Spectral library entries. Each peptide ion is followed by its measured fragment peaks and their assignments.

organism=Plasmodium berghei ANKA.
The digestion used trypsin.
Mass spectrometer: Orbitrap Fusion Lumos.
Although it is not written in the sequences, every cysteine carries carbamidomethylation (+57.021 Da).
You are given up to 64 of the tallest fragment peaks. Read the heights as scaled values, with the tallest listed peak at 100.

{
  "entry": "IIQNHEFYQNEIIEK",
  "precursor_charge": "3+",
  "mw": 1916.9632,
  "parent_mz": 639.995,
  "m_z": [160.468, 162.406, 163.354, 165.817, 178.224, 180.217, 199.181, 227.176, 258.146, 276.156, 278.018, 313.759, 332.312, 389.240, 423.157, 522.074, 622.302, 668.447, 745.410, 804.237, 819.346, 837.897, 843.929, 882.451, 903.454, 1036.516, 1045.510, 1184.596, 1312.656],
  "relInt": [10, 11, 10, 12, 88, 16, 100, 18, 34, 20, 11, 12, 13, 27, 15, 14, 21, 15, 27, 17, 18, 45, 17, 23, 28, 13, 16, 19, 16],
  "label": ["", "", "", "", "", "", "a2", "b2", "y2-H2O", "y2", "", "", "", "y3", "", "", "", "", "y6", "", "", "y13-NH3++", "", "b7", "", "", "b8", "", "y10"]
}
Estimated probability: 99%

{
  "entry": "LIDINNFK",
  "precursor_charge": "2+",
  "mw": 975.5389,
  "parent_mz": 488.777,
  "m_z": [114.122, 120.000, 120.081, 123.080, 129.383, 129.389, 133.086, 147.113, 167.056, 169.086, 173.997, 177.807, 183.190, 199.181, 215.140, 227.176, 229.093, 243.134, 258.936, 266.071, 288.461, 294.182, 321.078, 342.203, 343.163, 391.197, 400.986, 408.226, 418.997, 457.208, 505.245, 522.269, 565.467, 604.275, 611.017, 635.354, 733.358, 750.381, 863.466],
  "relInt": [3, 2, 4, 5, 2, 3, 3, 5, 10, 5, 3, 3, 3, 81, 4, 19, 5, 4, 3, 4, 4, 7, 3, 6, 7, 4, 7, 10, 79, 9, 5, 15, 4, 7, 4, 17, 7, 100, 21],
  "label": ["", "", "imm. F", "", "", "", "", "y1", "", "", "", "", "", "a2", "", "b2", "int. NN", "", "", "", "", "y2", "", "b3", "int. DIN", "y3-NH3", "", "y3", "", "int. DINN", "y4-NH3", "y4", "", "", "", "y5", "y6-NH3", "y6", "y7"]
}
Estimated probability: 99%